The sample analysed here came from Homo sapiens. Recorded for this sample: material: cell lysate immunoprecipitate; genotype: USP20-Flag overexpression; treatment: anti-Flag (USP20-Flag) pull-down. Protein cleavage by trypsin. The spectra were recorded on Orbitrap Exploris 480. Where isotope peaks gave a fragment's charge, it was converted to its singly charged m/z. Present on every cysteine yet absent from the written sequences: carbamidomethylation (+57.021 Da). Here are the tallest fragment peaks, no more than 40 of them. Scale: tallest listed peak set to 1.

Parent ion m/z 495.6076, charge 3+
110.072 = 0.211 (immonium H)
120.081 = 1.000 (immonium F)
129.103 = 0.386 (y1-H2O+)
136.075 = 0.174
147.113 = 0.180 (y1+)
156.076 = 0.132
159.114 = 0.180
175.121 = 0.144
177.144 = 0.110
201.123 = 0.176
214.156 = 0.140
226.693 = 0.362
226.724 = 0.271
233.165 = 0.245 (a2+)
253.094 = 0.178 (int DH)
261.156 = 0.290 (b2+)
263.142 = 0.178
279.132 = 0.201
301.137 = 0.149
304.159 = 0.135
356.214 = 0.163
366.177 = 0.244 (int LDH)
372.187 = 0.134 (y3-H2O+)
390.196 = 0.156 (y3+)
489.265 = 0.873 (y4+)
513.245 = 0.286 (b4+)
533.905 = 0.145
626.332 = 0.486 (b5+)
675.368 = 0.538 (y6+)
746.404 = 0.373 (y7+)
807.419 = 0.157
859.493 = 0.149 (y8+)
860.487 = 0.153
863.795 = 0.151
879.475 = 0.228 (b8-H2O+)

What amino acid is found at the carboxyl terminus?
Lysine (K).

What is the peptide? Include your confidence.
FLDHIIASVVENK
Conf.: very high

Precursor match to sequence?
The computed m/z is 495.6084; the error is therefore -1.7 ppm.